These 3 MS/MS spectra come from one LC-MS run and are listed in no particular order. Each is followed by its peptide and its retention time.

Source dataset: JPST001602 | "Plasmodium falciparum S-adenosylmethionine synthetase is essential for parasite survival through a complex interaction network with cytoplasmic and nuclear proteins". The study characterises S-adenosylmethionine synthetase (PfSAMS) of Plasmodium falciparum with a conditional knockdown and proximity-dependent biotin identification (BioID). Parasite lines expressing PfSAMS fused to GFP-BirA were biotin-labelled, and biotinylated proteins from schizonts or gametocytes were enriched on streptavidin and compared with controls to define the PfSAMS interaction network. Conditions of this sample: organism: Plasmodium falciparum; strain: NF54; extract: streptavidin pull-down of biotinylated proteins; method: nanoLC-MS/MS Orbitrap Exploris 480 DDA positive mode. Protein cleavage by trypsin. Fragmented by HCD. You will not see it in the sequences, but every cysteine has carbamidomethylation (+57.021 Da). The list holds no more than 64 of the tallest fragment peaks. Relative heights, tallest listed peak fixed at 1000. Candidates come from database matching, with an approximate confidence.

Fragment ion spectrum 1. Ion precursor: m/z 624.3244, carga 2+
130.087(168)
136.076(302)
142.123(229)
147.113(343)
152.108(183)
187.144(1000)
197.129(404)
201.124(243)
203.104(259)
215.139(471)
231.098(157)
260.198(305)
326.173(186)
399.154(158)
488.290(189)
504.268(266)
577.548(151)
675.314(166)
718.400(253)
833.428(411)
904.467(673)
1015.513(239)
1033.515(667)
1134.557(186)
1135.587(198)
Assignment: LTEADTLEDLK
Estimated probability: 99%
Fragment annotation:
130.087	y1-NH3
147.113	y1
187.144	a2
197.129	b2-H2O
203.104	internal-TE-CO
215.139	b2
231.098	internal-TE
260.198	y2
326.173	b3-H2O
504.268	y4
718.400	y6
833.428	y7
904.467	y8
1033.515	y9
1134.557	y10
Recorded at 26.4 min

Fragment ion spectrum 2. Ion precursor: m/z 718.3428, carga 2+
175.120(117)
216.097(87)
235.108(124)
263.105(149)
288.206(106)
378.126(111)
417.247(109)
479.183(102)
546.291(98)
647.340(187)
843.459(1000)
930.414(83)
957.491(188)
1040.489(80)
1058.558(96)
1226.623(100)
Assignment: FDDTNPVTEEIR
Estimated probability: 99%
Fragment annotation:
175.120	y1
216.097	internal-TN
235.108	a2
263.105	b2
288.206	y2
378.126	b3
417.247	y3
479.183	b4
546.291	y4
647.340	y5
843.459	y7
957.491	y8
1058.558	y9
Recorded at 26.3 min

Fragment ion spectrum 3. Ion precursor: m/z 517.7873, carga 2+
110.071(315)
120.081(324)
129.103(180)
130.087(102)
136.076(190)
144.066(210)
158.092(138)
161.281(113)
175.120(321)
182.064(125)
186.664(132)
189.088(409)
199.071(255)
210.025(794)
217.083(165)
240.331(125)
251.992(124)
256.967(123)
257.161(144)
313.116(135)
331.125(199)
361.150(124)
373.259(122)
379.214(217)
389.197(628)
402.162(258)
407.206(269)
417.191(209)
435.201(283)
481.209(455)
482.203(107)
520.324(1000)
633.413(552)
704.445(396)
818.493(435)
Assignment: DTNAIFVVR
Estimated probability: 99%
Fragment annotation:
120.081	imm. F
158.092	y1-NH3
175.120	y1
189.088	a2
199.071	b2-H2O
217.083	b2
257.161	y2-NH3
313.116	b3-H2O
331.125	b3
373.259	y3
402.162	b4
520.324	y4
633.413	y5
704.445	y6
818.493	y7
Recorded at 29.5 min